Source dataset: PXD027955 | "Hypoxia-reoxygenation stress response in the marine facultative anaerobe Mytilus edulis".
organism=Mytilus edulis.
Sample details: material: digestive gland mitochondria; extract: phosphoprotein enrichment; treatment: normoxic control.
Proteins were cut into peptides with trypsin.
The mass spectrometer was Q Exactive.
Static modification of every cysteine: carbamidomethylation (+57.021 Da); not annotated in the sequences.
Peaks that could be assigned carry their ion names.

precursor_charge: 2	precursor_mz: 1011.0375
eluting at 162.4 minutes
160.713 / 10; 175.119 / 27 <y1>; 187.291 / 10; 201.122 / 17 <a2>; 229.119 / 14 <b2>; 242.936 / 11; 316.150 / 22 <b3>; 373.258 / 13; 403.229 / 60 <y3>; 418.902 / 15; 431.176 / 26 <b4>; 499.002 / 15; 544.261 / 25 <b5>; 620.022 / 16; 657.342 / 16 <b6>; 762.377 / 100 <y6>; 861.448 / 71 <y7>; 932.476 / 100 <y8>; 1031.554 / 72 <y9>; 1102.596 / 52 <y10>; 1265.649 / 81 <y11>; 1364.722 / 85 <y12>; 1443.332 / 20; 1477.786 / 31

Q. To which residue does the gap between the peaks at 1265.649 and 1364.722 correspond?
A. Spacing 99.073 -> valine (V), residue mass 99.068.

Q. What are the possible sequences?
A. DLSDLIVYAVAVPFDLDR
Match confidence: 99%

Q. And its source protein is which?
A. Phosphoinositide phospholipase C (MEDL_50967, A0A8S3U4V6), residues 919 to 936.

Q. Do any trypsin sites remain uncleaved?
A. No site was missed.

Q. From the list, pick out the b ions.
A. b2, b3, b4, b5 and b6.